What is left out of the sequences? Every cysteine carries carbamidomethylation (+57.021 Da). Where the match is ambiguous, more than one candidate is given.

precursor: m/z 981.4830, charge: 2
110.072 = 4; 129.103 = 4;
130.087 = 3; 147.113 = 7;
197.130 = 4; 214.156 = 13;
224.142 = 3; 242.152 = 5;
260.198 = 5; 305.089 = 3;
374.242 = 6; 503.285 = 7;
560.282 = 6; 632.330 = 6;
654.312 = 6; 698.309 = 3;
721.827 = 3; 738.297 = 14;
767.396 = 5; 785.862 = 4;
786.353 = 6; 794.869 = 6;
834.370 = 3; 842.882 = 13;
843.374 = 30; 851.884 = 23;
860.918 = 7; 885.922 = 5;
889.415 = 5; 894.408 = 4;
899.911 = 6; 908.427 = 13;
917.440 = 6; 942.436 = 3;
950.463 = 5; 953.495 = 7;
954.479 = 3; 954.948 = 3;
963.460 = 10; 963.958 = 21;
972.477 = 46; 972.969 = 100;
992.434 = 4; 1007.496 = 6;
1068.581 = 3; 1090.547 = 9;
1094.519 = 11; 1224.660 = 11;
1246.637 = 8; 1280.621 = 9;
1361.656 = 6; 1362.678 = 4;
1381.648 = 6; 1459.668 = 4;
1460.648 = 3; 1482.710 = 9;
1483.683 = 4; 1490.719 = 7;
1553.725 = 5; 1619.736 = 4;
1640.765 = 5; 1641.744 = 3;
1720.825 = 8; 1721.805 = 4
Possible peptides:
* QLTEEDGVHSVIEENIK + a sodium ion in place of a proton (+21.982 Da) (site open)	fairly confident
From protein: Acetyl-CoA carboxylase 1 (ACACA, Q13085)
Precursor neutral mass: 1960.951 Da
Fragment assignments: 147.113 = y1 | 260.198 = y2 | 374.242 = y3 | 503.285 = y4 | 632.330 = y5 | 1068.581 = y9 | 1224.660 = y11 | 1361.656 = y12 | 1490.719 = y13 | 1619.736 = y14 | 1720.825 = y15 | 860.918 = y15(2+) | 917.440 = y16(2+) | 242.152 = b2 | 738.297 = b6 | 1459.668 = b13 | 794.869 = b14(2+) | 851.884 = b15(2+) | 908.427 = b16(2+) | 129.103 = y1-H2O | 130.087 = y1-NH3 | 224.142 = b2-H2O | 721.827 = b13-NH3(2+) | 785.862 = b14-H2O(2+) | 786.353 = b14-NH3(2+) | 842.882 = b15-H2O(2+) | 843.374 = b15-NH3(2+) | 899.911 = b16-NH3(2+) | 214.156 = a2 | 972.477 = precursor-H2O(2+) | 972.969 = precursor-NH3(2+) | 110.072 = immonium H

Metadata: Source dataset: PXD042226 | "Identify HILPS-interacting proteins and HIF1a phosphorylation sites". The sample was sourced from Homo sapiens. Experimental condition: material: RNA pull-down eluate; treatment: bait: biotinylated sense HILPS RNA. Peptides were produced with trypsin as the protease. Acquisition details: instrument Q Exactive, fragmentation HCD.